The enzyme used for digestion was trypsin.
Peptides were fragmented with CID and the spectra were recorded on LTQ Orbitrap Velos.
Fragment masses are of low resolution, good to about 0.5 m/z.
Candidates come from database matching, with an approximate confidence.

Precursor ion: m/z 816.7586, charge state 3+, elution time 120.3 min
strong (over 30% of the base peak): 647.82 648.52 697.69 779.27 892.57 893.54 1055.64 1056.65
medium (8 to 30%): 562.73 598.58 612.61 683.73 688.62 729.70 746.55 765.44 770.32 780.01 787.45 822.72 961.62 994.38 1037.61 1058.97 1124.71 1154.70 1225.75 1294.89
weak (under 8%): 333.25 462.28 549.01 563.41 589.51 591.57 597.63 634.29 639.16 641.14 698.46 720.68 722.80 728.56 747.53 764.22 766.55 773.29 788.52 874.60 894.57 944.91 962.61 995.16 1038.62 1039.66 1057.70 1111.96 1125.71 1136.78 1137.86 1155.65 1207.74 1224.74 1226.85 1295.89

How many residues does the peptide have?
Number of residues: 23.

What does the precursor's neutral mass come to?
It comes to 2447.254 Da, via (m/z − 1.00728) × 3.

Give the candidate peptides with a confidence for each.
HAPDLLVTGGYVAVYSPFVEGTR [high]

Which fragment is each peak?
- 333.25: y3
- 462.28: y4
- 892.57: y8
- 1055.64: y9
- 1154.70: y10
- 1225.75: y11
- 746.55: b7
- 961.62: b10
- 1124.71: b11
- 562.73: b11++
- 612.61: b12++
- 1294.89: b13
- 647.82: b13++
- 697.69: b14++
- 779.27: b15++
- 822.72: b16++
- 994.38: b19++
- 1058.97: b20++
- 787.45: y7-H2O
- 874.60: y8-H2O
- 1037.61: y9-H2O
- 1136.78: y10-H2O
- 1207.74: y11-H2O
- 728.56: b7-H2O
- 688.62: b14-H2O++
- 770.32: b15-H2O++
- 747.53: b7 13C
- 893.54: y8 13C
- 962.61: b10 13C
- 1056.65: y9 13C
- 1125.71: b11 13C
- 1155.65: y10 13C
- 1226.85: y11 13C
- 1295.89: b13 13C

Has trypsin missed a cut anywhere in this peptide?
Missed cleavages: none.

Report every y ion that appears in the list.
y3, y4, y8, y9, y10 and y11.